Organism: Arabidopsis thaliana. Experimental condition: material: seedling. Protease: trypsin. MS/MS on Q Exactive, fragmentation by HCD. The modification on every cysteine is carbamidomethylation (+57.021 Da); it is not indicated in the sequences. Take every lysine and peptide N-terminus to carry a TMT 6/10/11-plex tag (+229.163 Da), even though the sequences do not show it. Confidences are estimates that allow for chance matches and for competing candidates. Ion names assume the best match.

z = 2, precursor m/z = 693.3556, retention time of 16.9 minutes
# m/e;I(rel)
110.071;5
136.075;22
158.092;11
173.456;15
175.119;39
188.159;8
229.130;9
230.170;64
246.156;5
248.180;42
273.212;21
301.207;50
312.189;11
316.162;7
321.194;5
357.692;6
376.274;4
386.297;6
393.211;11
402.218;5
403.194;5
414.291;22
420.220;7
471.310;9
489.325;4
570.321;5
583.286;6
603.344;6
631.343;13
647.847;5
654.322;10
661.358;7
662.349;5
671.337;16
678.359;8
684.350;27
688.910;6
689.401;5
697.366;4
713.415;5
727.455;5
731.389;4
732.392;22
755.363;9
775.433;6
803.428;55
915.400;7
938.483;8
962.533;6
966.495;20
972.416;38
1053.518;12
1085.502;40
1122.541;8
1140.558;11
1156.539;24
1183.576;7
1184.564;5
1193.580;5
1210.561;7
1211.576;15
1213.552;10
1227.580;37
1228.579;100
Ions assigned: 175.119: y1; 246.156: y2; 420.220: y4; 583.286: y5; 654.322: y6; 755.363: y7; 915.400: y8; 972.416: y9; 1085.502: y10; 301.207: b1; 414.291: b2; 471.310: b3; 631.343: b4; 732.392: b5; 803.428: b6; 966.495: b7; 1053.518: b8; 1140.558: b9; 1211.576: b10; 158.092: y1-NH3; 229.130: y2-NH3; 316.162: y3-NH3; 403.194: y4-NH3; 1122.541: b9-H2O; 1193.580: b10-H2O; 273.212: a1; 386.297: a2; 603.344: a4; 775.433: a6; 684.350: precursor-H2O++; 136.075: Y immonium; 230.170: intact tag
Match: ALGCTAYSSAR
Estimated probability: 99%
Runners-up: n/a
PTMs: only the fixed ones
Monoisotopic mass: 1384.6972 Da
Precursor mass error: -0.4 ppm
Intensity explained: 60%
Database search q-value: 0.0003
From protein: Probable xyloglucan endotransglucosylase/hydrolase protein 32 (XTH32, Q9SJL9)